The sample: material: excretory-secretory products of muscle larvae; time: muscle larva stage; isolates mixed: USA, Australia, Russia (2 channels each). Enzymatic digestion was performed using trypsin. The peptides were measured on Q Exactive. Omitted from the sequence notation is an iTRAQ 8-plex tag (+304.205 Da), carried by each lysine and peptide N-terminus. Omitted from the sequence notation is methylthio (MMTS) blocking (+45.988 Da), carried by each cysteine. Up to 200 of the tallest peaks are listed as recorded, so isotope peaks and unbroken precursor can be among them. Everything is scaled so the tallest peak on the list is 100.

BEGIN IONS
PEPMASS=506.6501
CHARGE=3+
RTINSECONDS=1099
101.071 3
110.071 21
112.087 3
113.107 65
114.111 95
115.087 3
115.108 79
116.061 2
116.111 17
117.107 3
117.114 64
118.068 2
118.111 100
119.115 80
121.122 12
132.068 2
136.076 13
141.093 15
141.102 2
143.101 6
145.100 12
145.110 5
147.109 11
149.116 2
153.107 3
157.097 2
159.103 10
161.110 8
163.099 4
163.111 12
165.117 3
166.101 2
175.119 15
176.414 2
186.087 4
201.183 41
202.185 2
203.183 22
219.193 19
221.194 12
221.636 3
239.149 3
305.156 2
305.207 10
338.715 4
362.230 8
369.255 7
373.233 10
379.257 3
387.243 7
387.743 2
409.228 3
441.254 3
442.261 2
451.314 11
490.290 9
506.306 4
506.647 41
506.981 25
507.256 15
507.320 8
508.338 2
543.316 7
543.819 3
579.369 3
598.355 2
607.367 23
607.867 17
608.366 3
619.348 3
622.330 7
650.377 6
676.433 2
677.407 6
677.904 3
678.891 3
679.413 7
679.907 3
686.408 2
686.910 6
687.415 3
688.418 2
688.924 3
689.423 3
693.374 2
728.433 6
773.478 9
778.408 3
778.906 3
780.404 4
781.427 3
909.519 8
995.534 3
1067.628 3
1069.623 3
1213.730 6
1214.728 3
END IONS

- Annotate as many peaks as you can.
  451.314,y1
508.338,y2
579.369,y3
676.433,y4
338.715,y4(2+)
773.478,y5
387.243,y5(2+)
362.230,b1
490.290,b2
373.233,b4(2+)
1067.628,b8
728.433,b4-17
506.647,precursor(3+)
101.071,Imm-Q
112.087,Imm-R-17
113.107,reporter
114.111,reporter
115.108,reporter
116.111,reporter
117.107,reporter
117.114,reporter
118.111,reporter
119.115,reporter
121.122,reporter
387.743,y5(2+) iso1
506.981,precursor(3+) iso1
507.320,precursor(3+) iso2

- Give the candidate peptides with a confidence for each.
  GQVRPPAGK (99%)